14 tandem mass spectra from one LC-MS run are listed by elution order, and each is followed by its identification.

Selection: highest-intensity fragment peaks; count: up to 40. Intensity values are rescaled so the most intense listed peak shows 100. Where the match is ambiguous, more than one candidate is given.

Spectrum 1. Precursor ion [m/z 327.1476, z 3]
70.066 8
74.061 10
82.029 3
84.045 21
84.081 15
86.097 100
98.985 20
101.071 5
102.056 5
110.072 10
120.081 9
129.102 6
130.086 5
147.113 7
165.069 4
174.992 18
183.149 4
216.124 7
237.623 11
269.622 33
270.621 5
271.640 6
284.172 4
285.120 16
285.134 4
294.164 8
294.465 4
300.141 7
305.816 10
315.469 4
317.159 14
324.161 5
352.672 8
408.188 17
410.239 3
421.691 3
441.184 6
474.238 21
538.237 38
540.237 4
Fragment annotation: 147.113 is y1, 74.061 is y1++, 284.172 is y2, 216.124 is y3++, 324.161 is y5++, 352.672 is y6++, 129.102 is y1-H2O, 130.086 is y1-NH3, 271.640 is y4-H2O++, 408.188 is y7-NH3++, 305.816 is precursor-CH4SO+++, 84.045 is Imm-E-H2O, 84.081 is Imm-K-NH3, 101.071 is Imm-Q, 102.056 is Imm-E, 110.072 is Imm-H, 120.081 is Imm-F
Best candidate: M[Oxidation]QGSEFHK
Estimated confidence: 0.99
Explained intensity: 30%
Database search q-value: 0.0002

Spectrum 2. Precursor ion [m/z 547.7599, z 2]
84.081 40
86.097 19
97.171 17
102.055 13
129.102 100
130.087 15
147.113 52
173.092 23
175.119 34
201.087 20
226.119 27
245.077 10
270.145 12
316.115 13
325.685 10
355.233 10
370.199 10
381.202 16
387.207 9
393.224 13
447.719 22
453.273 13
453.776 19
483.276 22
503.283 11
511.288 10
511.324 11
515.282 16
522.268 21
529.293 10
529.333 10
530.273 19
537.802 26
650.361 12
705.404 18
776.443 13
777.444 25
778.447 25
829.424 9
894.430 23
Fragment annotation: 175.119 is y1, 393.224 is y3, 522.268 is y4, 650.361 is y5, 325.685 is y5++, 894.430 is y7, 447.719 is y7++, 201.087 is b2, 316.115 is b3, 381.202 is y6-H2O++, 173.092 is a2, 84.081 is Imm-K-NH3, 102.055 is Imm-E
Best candidate: AEDEKEFAR
Estimated confidence: 0.99
Explained intensity: 33%
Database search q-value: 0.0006

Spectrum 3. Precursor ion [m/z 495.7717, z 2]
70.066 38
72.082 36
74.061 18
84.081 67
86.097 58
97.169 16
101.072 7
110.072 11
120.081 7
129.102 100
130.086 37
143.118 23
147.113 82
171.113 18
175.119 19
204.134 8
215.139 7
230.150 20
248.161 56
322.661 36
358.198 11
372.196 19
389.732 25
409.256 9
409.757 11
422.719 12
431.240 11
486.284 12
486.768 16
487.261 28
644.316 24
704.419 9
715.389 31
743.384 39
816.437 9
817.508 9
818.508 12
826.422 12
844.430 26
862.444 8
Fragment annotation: 147.113 is y1, 248.161 is y2, 389.732 is y6++, 644.316 is b5, 322.661 is b5++, 743.384 is b6, 372.196 is b6++, 844.430 is b7, 422.719 is b7++, 129.102 is y1-H2O, 130.086 is y1-NH3, 230.150 is y2-H2O, 826.422 is b7-H2O, 715.389 is a6, 816.437 is a7, 486.768 is precursor-H2O++, 487.261 is precursor-NH3++, 70.066 is Imm-P, 72.082 is Imm-V, 74.061 is Imm-T, 84.081 is Imm-K-NH3, 101.072 is Imm-Q, 120.081 is Imm-F
Best candidate: PDRFQVTK
Estimated confidence: 0.95
Explained intensity: 75%
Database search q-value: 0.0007

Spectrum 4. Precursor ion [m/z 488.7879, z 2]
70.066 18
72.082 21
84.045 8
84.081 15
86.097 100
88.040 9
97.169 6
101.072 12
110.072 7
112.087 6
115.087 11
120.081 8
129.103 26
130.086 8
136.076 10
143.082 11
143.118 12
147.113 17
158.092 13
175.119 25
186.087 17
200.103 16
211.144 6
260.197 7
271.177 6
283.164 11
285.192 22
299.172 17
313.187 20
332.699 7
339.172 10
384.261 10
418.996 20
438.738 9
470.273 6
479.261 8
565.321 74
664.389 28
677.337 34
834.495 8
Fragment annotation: 175.119 is y1, 565.321 is y5, 283.164 is y5++, 664.389 is y6, 332.699 is y6++, 834.495 is y8, 143.082 is b2, 200.103 is b3, 313.187 is b4, 158.092 is y1-NH3, 115.087 is a2, 285.192 is a4, 70.066 is Imm-P, 72.082 is Imm-V, 86.097 is Imm-L/I, 110.072 is Imm-H, 112.087 is Imm-R-NH3
Best candidate: AAGIVPVGHR
Estimated confidence: 0.99
Explained intensity: 59%
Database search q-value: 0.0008

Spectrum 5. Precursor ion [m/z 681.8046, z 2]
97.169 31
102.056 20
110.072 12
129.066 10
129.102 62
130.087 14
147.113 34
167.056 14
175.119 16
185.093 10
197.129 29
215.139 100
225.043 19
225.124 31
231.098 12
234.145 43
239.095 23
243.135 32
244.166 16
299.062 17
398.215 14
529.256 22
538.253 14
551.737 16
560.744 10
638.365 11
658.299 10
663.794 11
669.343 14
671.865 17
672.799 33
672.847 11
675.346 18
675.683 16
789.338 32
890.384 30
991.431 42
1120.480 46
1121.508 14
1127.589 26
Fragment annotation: 147.113 is y1, 398.215 is y3, 529.256 is y4, 658.299 is y5, 789.338 is y6, 890.384 is y7, 991.431 is y8, 1120.480 is y9, 560.744 is y9++, 243.135 is b2, 551.737 is b9++, 129.102 is y1-H2O, 130.087 is y1-NH3, 225.124 is b2-H2O, 102.056 is a1, 215.139 is a2, 672.799 is precursor-H2O++, 231.098 is internal ET, 110.072 is Imm-H
Best candidate: EIETTMEMHNK
Estimated confidence: 0.99
Explained intensity: 60%
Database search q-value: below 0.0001

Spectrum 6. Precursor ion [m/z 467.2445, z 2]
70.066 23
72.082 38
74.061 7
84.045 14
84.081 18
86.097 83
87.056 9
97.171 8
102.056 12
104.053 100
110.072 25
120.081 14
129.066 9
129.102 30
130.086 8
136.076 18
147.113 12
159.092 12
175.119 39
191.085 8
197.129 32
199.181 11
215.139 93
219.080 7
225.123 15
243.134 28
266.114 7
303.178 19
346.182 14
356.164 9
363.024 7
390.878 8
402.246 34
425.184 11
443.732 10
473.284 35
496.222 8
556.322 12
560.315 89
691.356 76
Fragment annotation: 175.119 is y1, 303.178 is y2, 402.246 is y3, 473.284 is y4, 560.315 is y5, 691.356 is y6, 346.182 is y6++, 243.134 is b2, 225.123 is b2-H2O, 356.164 is b3-H2O, 102.056 is a1, 215.139 is a2, 191.085 is internal MS-CO, 219.080 is internal MS, 72.082 is Imm-V, 84.045 is Imm-E-H2O, 86.097 is Imm-L/I, 104.053 is Imm-M
Best candidate: EIMSAVQR
Estimated confidence: 0.99
Explained intensity: 70%
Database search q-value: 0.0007

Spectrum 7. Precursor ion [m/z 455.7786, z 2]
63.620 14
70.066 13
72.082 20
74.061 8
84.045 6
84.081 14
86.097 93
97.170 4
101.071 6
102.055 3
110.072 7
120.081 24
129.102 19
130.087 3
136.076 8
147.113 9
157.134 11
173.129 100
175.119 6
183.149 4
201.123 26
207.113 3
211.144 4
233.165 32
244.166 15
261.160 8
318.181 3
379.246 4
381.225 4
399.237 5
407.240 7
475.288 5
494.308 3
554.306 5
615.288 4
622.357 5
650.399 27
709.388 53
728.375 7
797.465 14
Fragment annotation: 147.113 is y1, 244.166 is y2, 381.225 is y3, 494.308 is y4, 650.399 is y6, 797.465 is y7, 399.237 is y7++, 261.160 is b2, 318.181 is b3, 129.102 is y1-H2O, 130.087 is y1-NH3, 233.165 is a2, 407.240 is internal GVLH, 70.066 is Imm-P, 72.082 is Imm-V, 84.081 is Imm-K-NH3, 86.097 is Imm-L/I, 110.072 is Imm-H, 120.081 is Imm-F
Best candidate: IFGVLHPK
Estimated confidence: 0.99
Explained intensity: 53%
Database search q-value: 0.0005

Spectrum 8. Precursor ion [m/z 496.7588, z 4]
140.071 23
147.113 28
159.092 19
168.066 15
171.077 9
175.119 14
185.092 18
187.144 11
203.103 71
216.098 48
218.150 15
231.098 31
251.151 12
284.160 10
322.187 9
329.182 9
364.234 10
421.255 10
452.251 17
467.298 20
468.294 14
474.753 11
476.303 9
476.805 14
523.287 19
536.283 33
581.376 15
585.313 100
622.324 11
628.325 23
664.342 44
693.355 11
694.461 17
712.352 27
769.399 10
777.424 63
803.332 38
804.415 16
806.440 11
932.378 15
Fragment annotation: 147.113 is y1, 218.150 is y2, 468.294 is y4, 581.376 is y5, 694.461 is y6, 476.303 is y8++, 523.287 is y13+++, 585.313 is y14+++, 628.325 is y15+++, 231.098 is b2, 467.298 is y8-H2O++, 203.103 is a2, 251.151 is internal LH, 364.234 is internal LLH, 159.092 is Imm-W
Best candidate: TEWSREEDEKLLHLAK
Estimated confidence: 0.99
Explained intensity: 45%
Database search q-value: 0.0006
Probable co-eluting peptide: TNIQDVFR (2+, m/z 496.76): 175.119 is y1, 216.098 is b2, 322.187 is y2, 329.182 is b3, 421.255 is y3, 536.283 is y4, 664.342 is y5, 777.424 is y6

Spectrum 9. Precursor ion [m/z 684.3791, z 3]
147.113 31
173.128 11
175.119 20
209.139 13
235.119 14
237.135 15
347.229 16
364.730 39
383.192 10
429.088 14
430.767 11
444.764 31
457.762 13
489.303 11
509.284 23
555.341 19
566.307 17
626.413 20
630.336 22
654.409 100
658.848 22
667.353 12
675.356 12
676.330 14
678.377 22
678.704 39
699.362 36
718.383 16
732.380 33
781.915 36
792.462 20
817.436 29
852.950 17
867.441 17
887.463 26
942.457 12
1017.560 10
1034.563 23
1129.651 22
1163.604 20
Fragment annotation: 147.113 is y1, 347.229 is y3, 489.303 is y5, 792.462 is y8, 1034.563 is y10, 1163.604 is y11, 699.362 is y13++, 555.341 is b4, 654.409 is b5, 444.764 is b7++, 1017.560 is b8, 509.284 is b8++, 566.307 is b9++, 630.336 is b10++, 658.848 is b11++, 732.380 is b12++, 781.915 is b13++, 817.436 is b14++, 852.950 is b15++, 887.463 is b16-H2O++, 626.413 is a5, 678.377 is precursor-H2O+++, 678.704 is precursor-NH3+++, 235.119 is internal PH
Best candidate: RLVWVPHENQGFVAASIK
Estimated confidence: 0.99
Explained intensity: 72%
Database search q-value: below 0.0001

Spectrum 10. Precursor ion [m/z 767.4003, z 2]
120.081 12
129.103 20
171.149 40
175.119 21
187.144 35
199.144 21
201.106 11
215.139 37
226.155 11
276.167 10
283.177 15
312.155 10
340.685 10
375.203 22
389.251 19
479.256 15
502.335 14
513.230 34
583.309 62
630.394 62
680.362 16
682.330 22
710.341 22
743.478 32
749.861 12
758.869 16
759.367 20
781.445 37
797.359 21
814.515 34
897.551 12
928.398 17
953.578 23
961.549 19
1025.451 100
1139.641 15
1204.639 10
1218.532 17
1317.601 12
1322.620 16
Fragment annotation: 175.119 is y1, 276.167 is y2, 389.251 is y3, 502.335 is y4, 630.394 is y6, 743.478 is y7, 814.515 is y8, 961.549 is y9, 1204.639 is y11, 897.551 is y9-CH4SO, 312.155 is b3-H2O
Best candidate: LSENEM[Oxidation]ALGALLTR
Estimated confidence: 0.99
Explained intensity: 25%
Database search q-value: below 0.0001

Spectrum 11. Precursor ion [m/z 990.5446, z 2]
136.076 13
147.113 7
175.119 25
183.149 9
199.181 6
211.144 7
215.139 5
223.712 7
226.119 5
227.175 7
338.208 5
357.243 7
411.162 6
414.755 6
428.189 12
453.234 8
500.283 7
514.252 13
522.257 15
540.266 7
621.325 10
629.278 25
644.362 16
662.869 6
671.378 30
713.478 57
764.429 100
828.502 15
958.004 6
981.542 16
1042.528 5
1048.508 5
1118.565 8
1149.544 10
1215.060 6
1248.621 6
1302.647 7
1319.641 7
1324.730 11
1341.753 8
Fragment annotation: 175.119 is y1, 713.478 is y6, 828.502 is y7, 1341.753 is y12, 671.378 is y12++, 764.429 is y14++, 338.208 is b3, 453.234 is b4, 540.266 is b5, 1324.730 is y12-NH3, 662.869 is y12-NH3++, 522.257 is b5-H2O, 621.325 is b6-H2O, 981.542 is precursor-H2O++, 183.149 is internal PL-CO, 199.181 is internal LL-CO, 211.144 is internal PL, 227.175 is internal LL, 514.252 is internal PLSTD, 629.278 is internal PLSTDD
Best candidate: [Gln->pyro-Glu]-QLLDSVPLSTDDGVLLRR
Estimated confidence: 0.90
Explained intensity: 72%
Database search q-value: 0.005

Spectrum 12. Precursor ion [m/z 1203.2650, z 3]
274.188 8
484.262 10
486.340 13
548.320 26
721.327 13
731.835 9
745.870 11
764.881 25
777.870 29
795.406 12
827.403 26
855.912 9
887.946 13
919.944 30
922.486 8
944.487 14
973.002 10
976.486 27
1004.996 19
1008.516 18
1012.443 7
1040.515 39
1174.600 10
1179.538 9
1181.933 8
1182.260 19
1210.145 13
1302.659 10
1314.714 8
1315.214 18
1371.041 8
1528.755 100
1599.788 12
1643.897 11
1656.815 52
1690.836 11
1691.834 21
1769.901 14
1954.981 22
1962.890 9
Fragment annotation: 274.188 is y2, 486.340 is y4, 1174.600 is y9, 1302.659 is y10, 1528.755 is y12, 764.881 is y12++, 1599.788 is y13, 1656.815 is y14, 1769.901 is y15, 1954.981 is y17, 484.262 is b5, 1012.443 is b9, 721.327 is b13++, 777.870 is b14++, 827.403 is b15++, 855.912 is b16++, 919.944 is b17++, 976.486 is b18++, 1004.996 is b19++, 1040.515 is b20++, 1181.933 is precursor-CH4SO+++, 1182.260 is precursor-CH4SO+++ isotope
Best candidate: NAAARPHM[Oxidation]M[Oxidation]PFANLVGQLGAPEQSNWWDLVVR
Estimated confidence: 0.90
Explained intensity: 69%
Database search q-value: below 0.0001

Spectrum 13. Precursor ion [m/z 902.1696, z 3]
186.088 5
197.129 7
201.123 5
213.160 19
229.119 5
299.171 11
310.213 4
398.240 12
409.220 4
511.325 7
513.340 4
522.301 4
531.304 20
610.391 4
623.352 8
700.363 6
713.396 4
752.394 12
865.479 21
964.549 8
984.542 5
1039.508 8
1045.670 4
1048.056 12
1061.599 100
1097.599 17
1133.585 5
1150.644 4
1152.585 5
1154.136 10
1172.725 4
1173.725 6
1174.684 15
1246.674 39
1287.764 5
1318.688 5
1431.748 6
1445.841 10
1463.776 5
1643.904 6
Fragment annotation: 409.220 is y3, 522.301 is y4, 623.352 is y5, 752.394 is y6, 865.479 is y7, 964.549 is y8, 1061.599 is y9, 531.304 is y9++, 1174.684 is y10, 1287.764 is y11, 1445.841 is y13, 1048.056 is y18++, 1097.599 is y19++, 1154.136 is y20++, 1246.674 is y22++, 213.160 is b2, 398.240 is b4, 511.325 is b5, 610.391 is b6, 1643.904 is b15, 700.363 is b13-H2O++, 186.088 is internal GQ, 197.129 is internal PV, 299.171 is internal IGQ, 310.213 is internal LPV
Best candidate: VIGQLVDDQYKGTLLPVLETIFSR
Estimated confidence: 0.99
Explained intensity: 83%
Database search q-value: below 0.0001

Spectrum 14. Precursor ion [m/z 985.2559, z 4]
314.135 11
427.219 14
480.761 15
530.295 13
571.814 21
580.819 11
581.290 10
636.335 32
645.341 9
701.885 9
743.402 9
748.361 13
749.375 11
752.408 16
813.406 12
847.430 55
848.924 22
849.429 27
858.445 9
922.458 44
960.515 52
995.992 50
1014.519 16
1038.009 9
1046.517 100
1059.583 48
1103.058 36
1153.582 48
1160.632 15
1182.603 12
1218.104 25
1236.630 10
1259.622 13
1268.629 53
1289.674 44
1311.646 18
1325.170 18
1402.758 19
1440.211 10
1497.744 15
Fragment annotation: 581.290 is y5, 1182.603 is y11, 1311.646 is y12, 1497.744 is y14, 749.375 is y14++, 813.406 is y15++, 848.924 is y16++, 922.458 is y17++, 995.992 is y18++, 1046.517 is y19++, 1103.058 is y20++, 1153.582 is y21++, 1218.104 is y22++, 1268.629 is y23++, 1325.170 is y24++, 1440.211 is y26++, 748.361 is b6, 847.430 is b7, 960.515 is b8, 480.761 is b8++, 1059.583 is b9, 530.295 is b9++, 1160.632 is b10, 580.819 is b10++, 1289.674 is b11, 645.341 is b11++, 1402.758 is b12, 701.885 is b12++, 752.408 is b13++, 1014.519 is y19-CH4SO++, 1038.009 is y19-NH3++, 1236.630 is y23-CH4SO++, 1259.622 is y23-H2O++, 571.814 is b10-H2O++, 636.335 is b11-H2O++, 743.402 is b13-H2O++, 858.445 is b15-H2O++, 849.429 is y16++ isotope
Best candidate: KVNYENVIVTEITETLTFFAQSVESGSKLESLM[Oxidation]SK
Estimated confidence: 0.99
Explained intensity: 97%
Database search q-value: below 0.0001

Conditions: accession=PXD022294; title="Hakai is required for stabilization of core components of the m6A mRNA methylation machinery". Material from Drosophila melanogaster was analysed. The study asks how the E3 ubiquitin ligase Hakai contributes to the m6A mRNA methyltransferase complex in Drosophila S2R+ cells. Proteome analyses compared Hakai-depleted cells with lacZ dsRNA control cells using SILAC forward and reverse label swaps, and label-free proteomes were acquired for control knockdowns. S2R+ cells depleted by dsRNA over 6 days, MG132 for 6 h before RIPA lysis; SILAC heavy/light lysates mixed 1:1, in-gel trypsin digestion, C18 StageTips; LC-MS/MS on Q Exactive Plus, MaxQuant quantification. Sample conditions: strain: S2R+; material: cells; genotype: control knockdown (lacZ dsRNA). Protein digestion was performed with trypsin. Instrument: Q Exactive Plus, HCD.